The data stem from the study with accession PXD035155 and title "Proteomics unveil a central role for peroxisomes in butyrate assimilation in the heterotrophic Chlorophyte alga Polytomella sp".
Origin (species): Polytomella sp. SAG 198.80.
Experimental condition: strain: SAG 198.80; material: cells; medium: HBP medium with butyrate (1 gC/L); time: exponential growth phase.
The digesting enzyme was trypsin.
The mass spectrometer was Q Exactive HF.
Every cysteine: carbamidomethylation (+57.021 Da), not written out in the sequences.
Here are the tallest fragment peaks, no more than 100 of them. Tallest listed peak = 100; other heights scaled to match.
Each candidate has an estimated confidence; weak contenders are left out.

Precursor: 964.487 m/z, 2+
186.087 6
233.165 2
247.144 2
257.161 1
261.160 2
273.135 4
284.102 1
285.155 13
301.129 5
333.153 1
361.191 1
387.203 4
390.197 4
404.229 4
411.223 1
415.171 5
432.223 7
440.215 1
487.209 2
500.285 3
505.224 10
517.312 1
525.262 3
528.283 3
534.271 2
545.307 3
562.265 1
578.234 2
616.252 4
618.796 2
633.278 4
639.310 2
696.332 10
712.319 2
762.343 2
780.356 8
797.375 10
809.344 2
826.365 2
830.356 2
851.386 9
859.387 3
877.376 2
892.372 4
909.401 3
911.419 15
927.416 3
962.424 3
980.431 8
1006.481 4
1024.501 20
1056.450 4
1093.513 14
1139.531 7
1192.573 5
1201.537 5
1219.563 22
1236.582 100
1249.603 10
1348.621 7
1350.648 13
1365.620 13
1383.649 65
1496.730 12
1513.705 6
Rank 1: ANVFIFPDLNTGNNTYK
Confidence in the match: 90%
Modifications: none
Calculated mass: 1926.9476 Da
Intensity explained: 64%
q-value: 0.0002
Measured neutral mass: 1926.959 Da
What each peak is: 186.087 [b2] | 233.165 [int FI-CO] | 247.144 [int VF] | 257.161 [a3] | 261.160 [int FI] | 285.155 [b3] | 404.229 [a4] | 411.223 [y3] | 432.223 [b4] | 440.215 [int PDLN] | 517.312 [a5] | 525.262 [y4] | 528.283 [b5-NH3] | 545.307 [b5] | 618.796 [y11++] | 639.310 [y5] | 696.332 [y6] | 780.356 [y7-NH3] | 797.375 [y7] | 911.419 [y8] | 1024.501 [y9] | 1139.531 [y10] | 1219.563 [y11-NH3] | 1236.582 [y11] | 1383.649 [y12] | 1496.730 [y13]